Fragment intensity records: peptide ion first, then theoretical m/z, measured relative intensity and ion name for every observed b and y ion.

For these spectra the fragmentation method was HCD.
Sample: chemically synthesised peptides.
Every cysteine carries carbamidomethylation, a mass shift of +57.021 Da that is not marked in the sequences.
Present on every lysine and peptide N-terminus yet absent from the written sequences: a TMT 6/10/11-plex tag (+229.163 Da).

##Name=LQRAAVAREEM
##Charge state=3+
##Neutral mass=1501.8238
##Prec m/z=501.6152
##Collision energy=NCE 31
mz;rel_int;label
150.058;485;y1
279.101;30;y2
314.211;1000;b3++
343.254;288;b1
349.729;167;b4++
367.679;61;y6++
385.248;121;b5++
434.782;242;b6++
470.301;364;b7++
471.313;227;b2
516.766;45;y9++
564.245;61;y4
580.796;91;y10++
635.282;424;y5
734.350;333;y6
805.387;258;y7
876.424;303;y8

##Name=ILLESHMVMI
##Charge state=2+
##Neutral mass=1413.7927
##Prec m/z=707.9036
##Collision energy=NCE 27
mz;rel_int;label
263.142;30;y2
362.211;10;y3
461.782;410;b6++
493.251;10;y4
527.302;660;b7++
576.836;1000;b8++
642.356;370;b9++
698.465;50;b4
717.342;10;y6
785.497;50;b5
922.556;40;b6
1053.596;20;b7

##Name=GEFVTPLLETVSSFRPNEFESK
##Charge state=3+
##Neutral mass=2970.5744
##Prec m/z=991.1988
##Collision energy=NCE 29
mz;rel_int;label
287.192;114;b1
376.276;271;y1
416.234;543;b2
463.308;400;y2
540.282;114;y7++
563.303;443;b3
592.350;86;y3
618.333;57;y8++
662.371;743;b4
691.867;86;y9++
739.419;243;y4
763.419;900;b5
778.899;57;y11++
828.433;57;y12++
868.461;57;y5
878.957;414;y13++
943.478;100;y14++
947.020;314;b15++
973.556;271;b7
1000.020;100;y15++
1052.568;57;b17++
1079.557;600;y7
1086.640;129;b8
1105.089;1000;y17++
1117.089;214;b18++
1155.613;514;y18++
1205.147;414;y19++
1215.682;200;b9
1235.658;57;y8
1255.144;314;b20++
1278.681;414;y20++
1316.730;86;b10
1343.202;57;y21++

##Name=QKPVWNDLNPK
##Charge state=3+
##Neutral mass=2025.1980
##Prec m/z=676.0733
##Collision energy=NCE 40
mz;rel_int;label
237.168;70;y2++
358.247;270;b2++
376.276;290;y1
406.773;70;b3++
456.308;260;b4++
473.328;1000;y2
549.347;90;b5++
587.371;160;y3
606.369;110;b6++
663.882;630;b7++
700.456;120;y4
715.487;130;b2
720.424;40;b8++
777.446;60;b9++
815.482;50;y5
834.995;20;y10++
911.608;60;b4
929.525;50;y6
1115.605;30;y7
1211.730;10;b6
1311.726;30;y9
1326.757;40;b7
1553.884;10;b9

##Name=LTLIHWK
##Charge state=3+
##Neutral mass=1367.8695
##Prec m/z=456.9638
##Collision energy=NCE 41
mz;rel_int;label
343.254;360;b1
350.211;100;y3++
376.276;650;y1
444.302;1000;b2
557.386;920;b3
562.355;820;y2
670.470;300;b4
699.414;100;y3
807.529;10;b5

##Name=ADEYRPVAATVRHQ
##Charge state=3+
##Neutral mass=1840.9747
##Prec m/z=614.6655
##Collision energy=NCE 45
mz;rel_int;label
147.076;230;y1
284.135;460;y2
301.207;170;b1
416.234;980;b2
432.724;220;b5++
440.236;100;y3
441.251;30;y8++
481.251;30;b6++
530.785;40;b7++
539.305;80;y4
545.277;1000;b3
566.303;120;b8++
601.822;150;b9++
640.353;100;y5
649.360;100;y11++
652.346;190;b10++
701.880;140;b11++
708.340;200;b4
711.390;230;y6
713.881;80;y12++
782.427;290;y7
864.441;40;b5
881.495;110;y8
978.548;420;y9
1402.753;30;b11

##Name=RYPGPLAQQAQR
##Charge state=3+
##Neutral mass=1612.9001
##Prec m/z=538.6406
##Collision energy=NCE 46
mz;rel_int;label
175.119;1000;y1
193.639;450;b1++
275.171;90;b2++
303.178;130;y2
323.697;70;b3++
352.208;360;b4++
374.215;210;y3
386.271;270;b1
400.734;480;b5++
457.276;490;b6++
492.795;470;b7++
502.273;250;y4
549.335;80;b2
556.824;360;b8++
614.825;20;y11++
620.854;90;b9++
630.332;300;y5
701.369;670;y6
703.409;240;b4
800.462;40;b5
814.453;280;y7
911.506;120;y8
913.546;80;b6
968.527;180;y9
984.583;80;b7
1065.580;190;y10
1228.643;40;y11

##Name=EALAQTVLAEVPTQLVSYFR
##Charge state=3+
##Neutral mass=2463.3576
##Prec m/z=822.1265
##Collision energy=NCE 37
mz;rel_int;label
175.119;70;y1
430.250;30;b2
485.251;30;y3
543.334;200;b3
572.283;70;y4
614.371;200;b4
671.351;50;y5
742.430;210;b5
784.435;70;y6
843.477;350;b6
912.494;60;y7
942.546;230;b7
1013.541;50;y8
1055.630;60;b8
1110.594;1000;y9
1126.667;40;b9
1209.663;140;y10
1255.710;100;b10
1338.705;120;y11
1409.742;110;y12
1522.826;70;y13

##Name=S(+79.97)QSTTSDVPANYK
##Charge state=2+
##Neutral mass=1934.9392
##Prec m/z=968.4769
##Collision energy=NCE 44
mz;rel_int;label
376.276;1000;y1
397.169;230;b1
539.339;580;y2
653.382;360;y3
724.419;150;y4
821.472;790;y5
920.540;130;y6
1035.567;80;y7

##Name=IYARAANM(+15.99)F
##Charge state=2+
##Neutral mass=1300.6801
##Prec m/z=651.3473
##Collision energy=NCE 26
mz;rel_int;label
313.122;190;y2
343.254;780;b1
367.232;160;b4++
427.165;140;y3
438.269;60;b6++
495.290;330;b7++
506.318;200;b2
568.808;740;b8++
725.340;80;y6
796.377;190;y7
875.530;110;b6
959.440;1000;y8
989.573;140;b7

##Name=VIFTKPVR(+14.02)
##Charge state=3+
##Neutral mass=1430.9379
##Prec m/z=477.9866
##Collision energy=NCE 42
mz;rel_int;label
189.135;1000;y1
288.203;30;y2
329.239;540;b1
371.760;30;y4++
385.256;250;y3
422.284;50;y5++
442.323;390;b2
495.819;160;y6++
524.352;450;b5++
552.361;250;y7++
572.878;20;b6++
589.391;170;b3
622.413;60;b7++
690.439;90;b4
742.514;20;y4
843.561;60;y5
990.630;80;y6
1103.714;80;y7